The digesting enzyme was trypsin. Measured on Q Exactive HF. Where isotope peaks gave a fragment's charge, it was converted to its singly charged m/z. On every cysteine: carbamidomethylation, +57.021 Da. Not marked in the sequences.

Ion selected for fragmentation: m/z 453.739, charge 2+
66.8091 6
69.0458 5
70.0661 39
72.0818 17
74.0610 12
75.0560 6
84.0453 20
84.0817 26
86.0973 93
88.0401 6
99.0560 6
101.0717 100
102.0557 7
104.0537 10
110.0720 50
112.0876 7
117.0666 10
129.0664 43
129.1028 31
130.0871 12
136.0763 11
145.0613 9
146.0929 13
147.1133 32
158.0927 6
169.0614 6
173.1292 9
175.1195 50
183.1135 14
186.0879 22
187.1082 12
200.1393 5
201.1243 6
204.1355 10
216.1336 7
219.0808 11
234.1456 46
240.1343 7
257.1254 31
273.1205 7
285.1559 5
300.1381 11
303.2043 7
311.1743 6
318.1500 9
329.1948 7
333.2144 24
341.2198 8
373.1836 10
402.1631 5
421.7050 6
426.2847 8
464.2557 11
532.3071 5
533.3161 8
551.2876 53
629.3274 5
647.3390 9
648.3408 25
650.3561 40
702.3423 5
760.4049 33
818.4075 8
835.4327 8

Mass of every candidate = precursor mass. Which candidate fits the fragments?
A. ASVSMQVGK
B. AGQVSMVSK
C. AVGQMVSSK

B, sequence AGQVSMVSK. Series b and y, matched ions: 5 for A, 9 for B and 4 for C.

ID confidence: 0.99
Fragment annotation:
y1	147.11
y2	234.15
y3	333.21
y4	464.26
y5	551.29
y6	650.36
y8	835.43
b2	129.07
b3	257.13
y1-18	129.10
y1-17	130.09
y2-18	216.13
y7-18	760.40
y8-17	818.41
a2	101.07
GQ-28 internal	158.09
GQ internal	186.09
VS internal	187.11
SM internal	219.08
GQV internal	285.16
VSM-18 internal	300.14
VSM internal	318.15
imm(V)	72.08
imm(Q-17)	84.05
imm(K-17)	84.08
imm(M)	104.05